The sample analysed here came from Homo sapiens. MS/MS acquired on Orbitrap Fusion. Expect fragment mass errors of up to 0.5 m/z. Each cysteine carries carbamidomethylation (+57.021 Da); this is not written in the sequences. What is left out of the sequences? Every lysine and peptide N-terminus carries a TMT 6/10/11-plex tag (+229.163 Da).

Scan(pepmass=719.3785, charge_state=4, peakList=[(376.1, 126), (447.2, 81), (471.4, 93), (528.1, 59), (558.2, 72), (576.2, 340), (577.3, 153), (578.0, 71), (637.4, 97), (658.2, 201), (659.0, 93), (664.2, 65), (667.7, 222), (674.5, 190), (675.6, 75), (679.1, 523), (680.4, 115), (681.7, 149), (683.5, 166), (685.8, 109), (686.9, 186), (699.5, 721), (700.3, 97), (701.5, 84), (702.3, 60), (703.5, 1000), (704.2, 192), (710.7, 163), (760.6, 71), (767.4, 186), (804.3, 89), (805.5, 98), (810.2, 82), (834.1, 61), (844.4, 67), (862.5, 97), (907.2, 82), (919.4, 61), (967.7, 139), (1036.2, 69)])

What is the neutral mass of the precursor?
In daltons, 2873.485, from (m/z − 1.00728) × 4.

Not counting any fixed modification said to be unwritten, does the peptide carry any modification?
Yes. The peptide carries the following: oxidation on M1 and phosphorylation on T8.

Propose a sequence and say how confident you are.
M[Oxidation]QPPEKET[Phospho]PEVLHLDEAK (firm)

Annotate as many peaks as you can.
b8-H3PO4(2+) (699.5); y3 (576.2); y3 13C (577.3); b12(2+) (967.7); y1 (376.1); y6(2+) (471.4); y5 (804.3); b5-H2O or b16(3+) (810.2); y2 (447.2); b13(2+) (1036.2)